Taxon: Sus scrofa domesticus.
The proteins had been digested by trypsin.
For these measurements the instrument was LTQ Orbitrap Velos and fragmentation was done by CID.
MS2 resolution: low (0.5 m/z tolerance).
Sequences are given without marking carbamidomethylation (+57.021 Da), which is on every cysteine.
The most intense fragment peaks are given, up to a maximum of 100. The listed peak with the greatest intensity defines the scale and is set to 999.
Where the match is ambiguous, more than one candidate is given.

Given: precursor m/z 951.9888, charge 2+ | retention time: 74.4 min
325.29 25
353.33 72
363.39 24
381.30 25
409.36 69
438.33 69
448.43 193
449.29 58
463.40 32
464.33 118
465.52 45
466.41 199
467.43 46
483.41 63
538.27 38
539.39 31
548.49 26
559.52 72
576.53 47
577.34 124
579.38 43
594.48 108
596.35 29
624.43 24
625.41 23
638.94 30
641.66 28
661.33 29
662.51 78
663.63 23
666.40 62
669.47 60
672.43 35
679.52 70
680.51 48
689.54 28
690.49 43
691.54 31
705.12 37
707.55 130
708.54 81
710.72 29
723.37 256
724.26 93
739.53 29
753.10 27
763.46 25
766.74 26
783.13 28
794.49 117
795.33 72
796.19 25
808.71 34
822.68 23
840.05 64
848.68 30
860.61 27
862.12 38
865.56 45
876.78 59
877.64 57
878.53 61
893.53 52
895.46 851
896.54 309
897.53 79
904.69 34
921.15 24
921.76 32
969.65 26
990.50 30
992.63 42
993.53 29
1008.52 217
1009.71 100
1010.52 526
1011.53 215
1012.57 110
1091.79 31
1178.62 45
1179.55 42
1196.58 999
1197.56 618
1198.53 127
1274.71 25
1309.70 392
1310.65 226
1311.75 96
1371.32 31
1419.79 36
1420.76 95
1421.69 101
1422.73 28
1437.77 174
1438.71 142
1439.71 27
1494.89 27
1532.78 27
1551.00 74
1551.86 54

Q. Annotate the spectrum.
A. y3 409.36; y4 538.27; y5 666.40; y6 723.37; y7 794.49; y8 895.46; y9 1010.52; y10 1196.58; y11 1309.70; y12 1437.77; y14(2+) 840.05; b3 353.33; b4 466.41; b5 594.48; b6 707.55; b7 893.53; b8 1008.52; b13 1494.89; y8-17 878.53; y10-18 1178.62; y12-18 1419.79; y12-17 1420.76; y13-18 1532.78; b5-17 577.34; b6-18 689.54; b6-17 690.49; a3 325.29; a4 438.33; a6 679.52; a7 865.56; b4-18 or y8(2+) 448.43; b4 iso1 467.43; y6 iso1 724.26; y7 iso1 795.33; y8 iso1 896.54; b8 iso1 1009.71; y9 iso1 1011.53; y10 iso1 1197.56; y11 iso1 1310.65; y12-17 iso1 1421.69; y12 iso1 1438.71

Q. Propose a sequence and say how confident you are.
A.
#1 [Gln->pyro-Glu]-QIKLQIWDTAGQESFR | near certain